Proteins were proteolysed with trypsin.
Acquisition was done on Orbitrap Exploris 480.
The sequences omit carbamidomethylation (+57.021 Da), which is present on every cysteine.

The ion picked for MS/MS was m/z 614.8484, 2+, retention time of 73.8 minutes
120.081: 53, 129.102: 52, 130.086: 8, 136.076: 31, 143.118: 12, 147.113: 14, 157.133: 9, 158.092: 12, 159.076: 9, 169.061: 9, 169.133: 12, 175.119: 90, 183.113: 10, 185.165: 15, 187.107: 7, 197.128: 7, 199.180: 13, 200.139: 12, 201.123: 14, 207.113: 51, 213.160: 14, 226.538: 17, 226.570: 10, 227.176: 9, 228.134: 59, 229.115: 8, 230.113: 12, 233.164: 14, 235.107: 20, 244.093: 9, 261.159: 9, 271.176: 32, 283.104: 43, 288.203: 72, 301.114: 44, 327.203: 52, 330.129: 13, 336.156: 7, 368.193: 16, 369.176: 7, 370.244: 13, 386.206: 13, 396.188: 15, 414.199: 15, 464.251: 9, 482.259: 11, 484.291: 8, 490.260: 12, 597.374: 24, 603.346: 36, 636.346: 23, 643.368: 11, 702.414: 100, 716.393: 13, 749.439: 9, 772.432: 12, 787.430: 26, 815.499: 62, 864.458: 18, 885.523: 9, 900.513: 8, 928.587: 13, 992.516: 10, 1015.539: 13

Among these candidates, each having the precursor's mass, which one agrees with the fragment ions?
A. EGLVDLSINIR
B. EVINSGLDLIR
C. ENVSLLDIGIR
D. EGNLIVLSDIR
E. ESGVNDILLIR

D, sequence EGNLIVLSDIR.

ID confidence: high
Peak labels: y6 702.414; y1 175.119; y2 288.203; y7 815.499; internal NL 228.134; b3 301.114; b3-H2O 283.104; y5 603.346; y2-NH3 271.176; b4 414.199; internal IV-CO 185.165; b4-H2O 396.188; internal LS 201.123; internal IV 213.160; y3-NH3 386.206; internal LI-CO 199.180; y8 928.587; y4 490.260; y1-NH3 158.092; internal NL-CO 200.139; internal LS-H2O 183.113; internal LI 227.176; b2-H2O 169.061; a2 159.076